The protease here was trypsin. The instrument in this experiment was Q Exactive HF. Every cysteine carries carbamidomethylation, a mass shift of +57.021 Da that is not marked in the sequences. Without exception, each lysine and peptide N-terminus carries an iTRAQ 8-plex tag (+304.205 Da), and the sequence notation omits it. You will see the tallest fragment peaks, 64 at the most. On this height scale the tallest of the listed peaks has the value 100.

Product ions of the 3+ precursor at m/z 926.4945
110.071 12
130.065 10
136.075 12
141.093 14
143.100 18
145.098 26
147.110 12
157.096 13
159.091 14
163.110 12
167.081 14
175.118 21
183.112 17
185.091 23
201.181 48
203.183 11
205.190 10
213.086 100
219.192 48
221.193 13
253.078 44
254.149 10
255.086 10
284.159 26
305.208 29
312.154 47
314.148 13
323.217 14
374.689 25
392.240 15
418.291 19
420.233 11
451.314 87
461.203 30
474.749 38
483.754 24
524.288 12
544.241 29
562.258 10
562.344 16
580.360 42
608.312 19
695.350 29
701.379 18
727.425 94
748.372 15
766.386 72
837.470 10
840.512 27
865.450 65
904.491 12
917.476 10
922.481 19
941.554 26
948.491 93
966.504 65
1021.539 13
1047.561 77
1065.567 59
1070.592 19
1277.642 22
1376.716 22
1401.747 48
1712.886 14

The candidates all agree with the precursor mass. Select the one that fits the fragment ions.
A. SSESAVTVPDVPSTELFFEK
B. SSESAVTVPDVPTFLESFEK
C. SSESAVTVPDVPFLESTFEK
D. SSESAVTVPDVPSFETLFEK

Selected: D, SSESAVTVPDVPSFETLFEK.

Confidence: 99%
What each peak is:
m/z 451.314: y1 +K
m/z 580.360: y2 +E
m/z 727.425: y3 +F
m/z 840.512: y4 +L
m/z 941.554: y5 +T
m/z 1070.592: y6 +E
m/z 1401.747: y9 +PSF
m/z 701.379: y9++
m/z 1712.886: y12 +PDV
m/z 392.240: b1 +S
m/z 608.312: b3 +SE
m/z 695.350: b4 +S
m/z 766.386: b5 +A
m/z 865.450: b6 +V
m/z 966.504: b7 +T
m/z 1065.567: b8 +V
m/z 1277.642: b10 +PD
m/z 1376.716: b11 +V
m/z 562.344: y2-H2O
m/z 748.372: b5-H2O
m/z 948.491: b7-H2O
m/z 1047.561: b8-H2O
m/z 157.096: int(PS-CO)
m/z 167.081: int(PS-H2O)
m/z 185.091: int(PS)
m/z 213.086: int(PD)
m/z 284.159: int(VPS)
m/z 312.154: int(VPD)
m/z 461.203: int(PSFE)
m/z 305.208: intact tag